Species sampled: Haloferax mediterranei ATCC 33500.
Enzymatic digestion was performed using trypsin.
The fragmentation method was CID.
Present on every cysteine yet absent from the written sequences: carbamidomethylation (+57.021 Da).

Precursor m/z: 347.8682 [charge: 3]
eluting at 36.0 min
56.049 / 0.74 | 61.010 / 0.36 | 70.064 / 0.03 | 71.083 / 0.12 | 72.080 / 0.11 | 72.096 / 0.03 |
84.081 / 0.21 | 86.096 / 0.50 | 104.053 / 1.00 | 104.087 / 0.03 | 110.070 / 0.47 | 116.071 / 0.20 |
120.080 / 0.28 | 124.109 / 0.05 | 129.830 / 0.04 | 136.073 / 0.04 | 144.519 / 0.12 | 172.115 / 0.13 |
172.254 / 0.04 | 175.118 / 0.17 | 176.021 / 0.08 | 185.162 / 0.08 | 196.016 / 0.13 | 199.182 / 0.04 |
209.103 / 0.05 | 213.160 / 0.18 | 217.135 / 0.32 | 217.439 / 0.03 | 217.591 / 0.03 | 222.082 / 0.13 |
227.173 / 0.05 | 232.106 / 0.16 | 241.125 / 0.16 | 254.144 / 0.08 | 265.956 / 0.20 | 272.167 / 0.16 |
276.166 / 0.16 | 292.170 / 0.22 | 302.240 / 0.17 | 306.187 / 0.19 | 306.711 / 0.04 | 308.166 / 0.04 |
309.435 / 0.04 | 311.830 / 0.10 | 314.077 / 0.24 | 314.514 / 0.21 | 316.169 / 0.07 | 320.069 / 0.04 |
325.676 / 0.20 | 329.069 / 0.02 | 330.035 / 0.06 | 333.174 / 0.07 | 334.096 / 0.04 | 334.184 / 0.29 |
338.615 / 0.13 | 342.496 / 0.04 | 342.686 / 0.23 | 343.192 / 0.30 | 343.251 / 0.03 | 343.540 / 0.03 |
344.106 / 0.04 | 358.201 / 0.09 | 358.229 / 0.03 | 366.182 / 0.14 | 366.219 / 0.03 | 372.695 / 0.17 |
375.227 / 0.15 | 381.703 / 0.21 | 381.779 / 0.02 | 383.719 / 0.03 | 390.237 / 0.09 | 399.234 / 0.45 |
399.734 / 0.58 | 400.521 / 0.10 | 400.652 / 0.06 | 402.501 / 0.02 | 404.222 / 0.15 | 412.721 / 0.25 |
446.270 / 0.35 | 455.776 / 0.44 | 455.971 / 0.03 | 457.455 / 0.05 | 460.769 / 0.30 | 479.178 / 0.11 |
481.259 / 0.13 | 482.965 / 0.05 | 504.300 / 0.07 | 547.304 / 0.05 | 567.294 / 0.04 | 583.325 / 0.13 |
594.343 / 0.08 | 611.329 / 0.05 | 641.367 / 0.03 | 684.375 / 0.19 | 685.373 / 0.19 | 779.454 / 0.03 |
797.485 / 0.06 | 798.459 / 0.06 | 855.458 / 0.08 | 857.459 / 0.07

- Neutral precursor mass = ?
  1040.583 Da, found by subtracting 1.00728 from the m/z and multiplying the difference by 3.

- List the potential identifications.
  MLLTHAVTR
Estimated confidence: confident, 99%

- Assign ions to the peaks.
  - immonium V, 72.080
- immonium L/I, 86.096
- immonium M, 104.053
- immonium H, 110.070
- y(1), 175.118
- a(2), 217.135
- y(2), 276.166
- y(5)^2, 292.170
- b(6)^2, 334.184
- b(7)^2, 383.719
- y(7)^2, 399.234
- y(4), 446.270
- y(8)^2, 455.776
- y(5), 583.325
- y(6), 684.375
- y(7)-18, 779.454

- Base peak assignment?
  The ion immonium M accounts for m/z 104.053: the immonium ion of methionine.

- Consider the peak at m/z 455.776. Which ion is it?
  m/z 455.776 is labelled y(8)^2, which refers to the last 8 residues (LLTHAVTR), charge 2+.

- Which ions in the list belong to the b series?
  b6 and b7.